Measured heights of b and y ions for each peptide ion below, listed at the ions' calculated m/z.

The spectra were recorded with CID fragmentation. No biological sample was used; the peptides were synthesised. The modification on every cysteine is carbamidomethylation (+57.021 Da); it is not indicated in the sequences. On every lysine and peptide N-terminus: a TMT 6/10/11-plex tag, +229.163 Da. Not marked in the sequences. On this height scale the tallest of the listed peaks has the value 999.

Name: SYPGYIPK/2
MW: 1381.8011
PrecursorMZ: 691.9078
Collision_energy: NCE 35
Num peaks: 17
317.202 170 b1
375.242 20 y4²⁺
376.276 200 y1
452.279 190 y6²⁺
473.328 999 y2
480.266 400 b2
533.810 60 y7²⁺
577.318 120 b3
586.413 130 y3
634.340 80 b4
749.476 40 y4
797.403 300 b5
806.497 50 y5
903.550 639 y6
910.487 509 b6
1007.540 50 b7
1066.613 70 y7

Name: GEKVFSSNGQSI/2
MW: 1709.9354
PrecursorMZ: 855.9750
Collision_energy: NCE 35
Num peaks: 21
287.192 10 b1
416.234 70 b2
553.834 100 b6²⁺
597.350 100 b7²⁺
605.289 10 y6
654.372 280 b8²⁺
682.882 240 b9²⁺
692.321 150 y7
746.912 999 b10²⁺
773.492 170 b3
790.428 979 b11²⁺
839.389 50 y8
872.561 150 b4
1019.629 210 b5
1106.661 90 b6
1193.693 40 b7
1295.716 70 y10
1307.736 50 b8
1364.757 50 b9
1424.758 20 y11
1492.816 10 b10

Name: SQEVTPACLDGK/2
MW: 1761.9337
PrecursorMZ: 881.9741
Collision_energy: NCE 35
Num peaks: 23
317.202 50 b1
376.276 40 y1
433.297 979 y2
445.261 100 b2
446.742 10 y6²⁺
545.792 10 y8²⁺
548.324 90 y3
574.303 519 b3
661.408 80 y4
673.372 470 b4
774.419 679 b5
821.439 120 y5
892.476 60 y6
942.509 80 b7
989.529 999 y7
1090.576 420 y8
1102.540 60 b8
1189.645 220 y9
1215.624 50 b9
1318.687 80 y10
1330.651 789 b10
1387.672 20 b11
1446.746 30 y11

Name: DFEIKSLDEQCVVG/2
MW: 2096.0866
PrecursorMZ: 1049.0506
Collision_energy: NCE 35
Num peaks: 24
345.197 40 b1
492.266 20 b2
621.308 90 b3
646.387 40 b7²⁺
703.900 549 b8²⁺
734.392 40 b4
768.422 130 b9²⁺
803.421 20 y12²⁺
806.335 10 y7
832.451 240 b10²⁺
912.466 759 b11²⁺
919.419 30 y8
962.000 999 b12²⁺
1006.451 20 y9
1011.535 919 b13²⁺
1091.650 70 b5
1178.682 20 b6
1291.766 30 b7
1363.709 40 y10
1406.793 110 b8
1476.793 40 y11
1535.836 30 b9
1663.894 30 b10
1752.904 30 y13

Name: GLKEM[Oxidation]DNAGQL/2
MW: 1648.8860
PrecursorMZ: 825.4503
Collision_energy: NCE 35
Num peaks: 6
574.823 999 b6²⁺
631.844 125 b7²⁺
667.363 375 b8²⁺
695.874 375 b9²⁺
759.903 749 b10²⁺
1148.639 125 b6

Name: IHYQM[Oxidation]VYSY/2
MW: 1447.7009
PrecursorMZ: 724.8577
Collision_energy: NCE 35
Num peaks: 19
269.113 20 y2
343.254 20 b1
386.221 50 b4²⁺
432.177 50 y3
459.739 400 b5²⁺
480.313 70 b2
509.273 999 b6²⁺
531.245 10 y4
590.805 729 b7²⁺
634.321 519 b8²⁺
643.377 410 b3
678.280 20 y5
771.435 90 b4
806.339 20 y6
918.471 80 b5
969.402 20 y7
1017.539 200 b6
1106.461 20 y8
1180.602 30 b7

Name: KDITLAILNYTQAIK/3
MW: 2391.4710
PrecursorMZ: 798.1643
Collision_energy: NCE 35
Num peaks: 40
280.702 10 y3²⁺
344.731 31 y4²⁺
351.731 93 b2²⁺
376.276 453 y1
408.273 10 b3²⁺
458.797 31 b4²⁺
489.360 484 y2
515.339 165 b5²⁺
533.808 62 y7²⁺
550.858 371 b6²⁺
560.397 391 y3
587.428 21 b1
590.350 31 y8²⁺
607.400 679 b7²⁺
646.892 93 y9²⁺
663.942 999 b8²⁺
682.411 93 y10²⁺
688.456 268 y4
702.455 155 b2
720.963 556 b9²⁺
738.953 82 y11²⁺
789.503 773 y5
802.495 72 b10²⁺
815.539 41 b3
853.019 391 b11²⁺
903.532 93 y14²⁺
916.587 41 b4
917.048 371 b12²⁺
952.567 979 y6
1009.109 268 b14²⁺
1029.671 51 b5
1066.609 247 y7
1100.708 62 b6
1179.693 134 y8
1213.792 93 b7
1326.876 41 b8
1363.815 31 y10
1440.919 103 b9
1577.946 10 y12
1603.982 10 b10

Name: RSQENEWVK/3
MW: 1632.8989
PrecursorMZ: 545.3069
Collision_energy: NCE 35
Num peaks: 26
237.155 13 b2²⁺
301.185 67 b3²⁺
331.215 54 y3²⁺
365.706 270 b4²⁺
376.276 932 y1
386.271 54 b1
395.737 13 y4²⁺
422.727 446 b5²⁺
452.758 54 y5²⁺
473.303 580 b2
475.344 810 y2
487.249 999 b6²⁺
517.279 661 y6²⁺
580.288 540 b7²⁺
581.309 95 y7²⁺
601.362 54 b3
624.825 27 y8²⁺
629.823 270 b8²⁺
661.423 554 y3
730.405 351 b4
790.466 135 y4
844.447 67 b5
904.509 108 y5
973.490 81 b6
1159.569 27 b7
1258.638 27 b8

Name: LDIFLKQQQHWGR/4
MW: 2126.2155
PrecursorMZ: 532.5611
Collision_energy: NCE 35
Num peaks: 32
175.119 102 y1
228.451 20 y5³⁺
232.140 82 y2
278.143 82 y4²⁺
313.823 41 y7³⁺
343.254 82 b1
418.220 428 y3
432.909 61 y8³⁺
458.281 428 b2
470.231 143 y7²⁺
519.626 469 y10³⁺
555.279 550 y4
557.321 387 y11³⁺
570.675 204 b10³⁺
571.365 408 b3
594.891 999 b6²⁺
595.663 204 y12³⁺
632.701 122 b11³⁺
648.860 347 y8²⁺
651.709 163 b12³⁺
658.921 979 b7²⁺
683.337 245 y5
705.402 143 y9²⁺
718.434 408 b4
722.950 184 b8²⁺
778.936 61 y10²⁺
786.979 387 b9²⁺
811.396 82 y6
831.518 41 b5
835.478 20 y11²⁺
855.509 61 b10²⁺
939.454 61 y7

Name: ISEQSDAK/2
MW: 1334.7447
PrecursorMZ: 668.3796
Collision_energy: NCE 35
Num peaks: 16
343.254 140 b1
376.276 190 y1
389.219 10 y5²⁺
430.286 50 b2
447.313 959 y2
453.740 20 y6²⁺
559.329 160 b3
562.340 50 y3
649.372 180 y4
687.387 70 b4
774.419 50 b5
777.430 170 y5
889.446 999 b6
906.473 90 y6
960.484 100 b7
993.505 430 y7

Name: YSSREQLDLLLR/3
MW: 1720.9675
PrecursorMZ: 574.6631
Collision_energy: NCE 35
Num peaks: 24
175.119 80 y1
288.203 40 y2
362.203 50 b4²⁺
371.745 20 y6²⁺
393.234 30 b1
401.287 60 y3
426.724 80 b5²⁺
480.266 40 b2
490.754 80 b6²⁺
514.371 669 y4
547.296 70 b7²⁺
567.298 40 b3
604.809 929 b8²⁺
621.862 20 y10²⁺
629.398 190 y5
661.351 390 b9²⁺
665.378 70 y11²⁺
717.893 999 b10²⁺
723.399 10 b4
742.482 110 y6
774.435 709 b11²⁺
852.441 10 b5
870.541 60 y7
999.583 40 y8

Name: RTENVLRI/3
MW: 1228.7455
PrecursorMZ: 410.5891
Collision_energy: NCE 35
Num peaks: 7
288.203 250 y2
308.684 500 b3²⁺
365.706 500 b4²⁺
415.240 250 b5²⁺
471.782 999 b6²⁺
500.355 250 y4
614.398 250 y5

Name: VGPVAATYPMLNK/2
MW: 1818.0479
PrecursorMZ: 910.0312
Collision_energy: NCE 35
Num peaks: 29
329.239 150 b1
376.276 170 y1
386.260 130 b2
483.313 20 b3
490.319 140 y2
497.783 10 y6²⁺
582.381 200 b4
583.826 30 y8²⁺
603.403 110 y3
619.344 10 y9²⁺
653.418 310 b5
668.878 10 y10²⁺
717.405 30 y11²⁺
724.456 290 b6
734.443 50 y4
745.916 40 y12²⁺
825.503 230 b7
831.496 999 y5
988.567 340 b8
994.559 240 y6
1095.607 300 y7
1166.644 310 y8
1216.660 70 b10
1237.681 240 y9
1329.744 90 b11
1336.750 20 y10
1433.802 150 y11
1443.787 110 b12
1490.824 410 y12